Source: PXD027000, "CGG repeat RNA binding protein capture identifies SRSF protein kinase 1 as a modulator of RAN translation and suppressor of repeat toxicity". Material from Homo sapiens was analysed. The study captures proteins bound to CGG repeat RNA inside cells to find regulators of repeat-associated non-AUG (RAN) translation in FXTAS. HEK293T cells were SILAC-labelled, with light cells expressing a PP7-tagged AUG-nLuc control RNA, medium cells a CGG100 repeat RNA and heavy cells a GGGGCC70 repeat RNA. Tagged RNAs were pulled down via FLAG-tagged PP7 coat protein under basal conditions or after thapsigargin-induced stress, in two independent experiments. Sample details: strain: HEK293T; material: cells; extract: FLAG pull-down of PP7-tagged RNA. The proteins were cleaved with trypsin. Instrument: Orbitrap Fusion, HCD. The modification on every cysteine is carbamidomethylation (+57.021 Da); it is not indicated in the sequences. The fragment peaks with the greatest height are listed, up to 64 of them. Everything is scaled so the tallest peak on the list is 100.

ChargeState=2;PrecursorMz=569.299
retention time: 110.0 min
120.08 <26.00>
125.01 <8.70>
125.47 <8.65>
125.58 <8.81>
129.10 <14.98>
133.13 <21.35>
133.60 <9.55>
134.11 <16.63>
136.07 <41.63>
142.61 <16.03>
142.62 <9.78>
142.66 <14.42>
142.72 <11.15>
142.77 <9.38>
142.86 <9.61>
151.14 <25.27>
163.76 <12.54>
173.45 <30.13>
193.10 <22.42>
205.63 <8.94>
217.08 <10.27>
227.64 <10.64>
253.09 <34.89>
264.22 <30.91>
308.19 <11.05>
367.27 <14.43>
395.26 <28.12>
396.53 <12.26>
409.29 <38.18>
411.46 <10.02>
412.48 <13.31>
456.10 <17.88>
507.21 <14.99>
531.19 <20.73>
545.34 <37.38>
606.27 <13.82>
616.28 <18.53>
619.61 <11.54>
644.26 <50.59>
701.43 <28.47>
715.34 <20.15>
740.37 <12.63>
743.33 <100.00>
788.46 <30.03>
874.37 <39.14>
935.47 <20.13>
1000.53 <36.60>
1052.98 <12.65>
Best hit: HDDYLVMLK[+4.0251] (prob. 99%)
Elemental formula: C51H76[2H]4N12O15S | Bonds covered: 7 of 8 | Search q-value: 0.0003 | Source protein: RNA transcription, translation and transport factor protein (RTRAF, Q9Y224) | Location: 146-154 | Precursor neutral mass: 1136.583 Da
Assignments: 151.14 = y1 +K[+4.0251], 264.22 = y2 +L, 395.26 = y3 +M, 1000.53 = y8, 253.09 = b2 +HD, 531.19 = b4 +DY, 644.26 = b5 +L, 743.33 = b6 +V, 874.37 = b7 +M, 133.13 = y1-H2O, 134.11 = y1-NH3, 507.21 = int(DDYL), 136.07 = imm. Y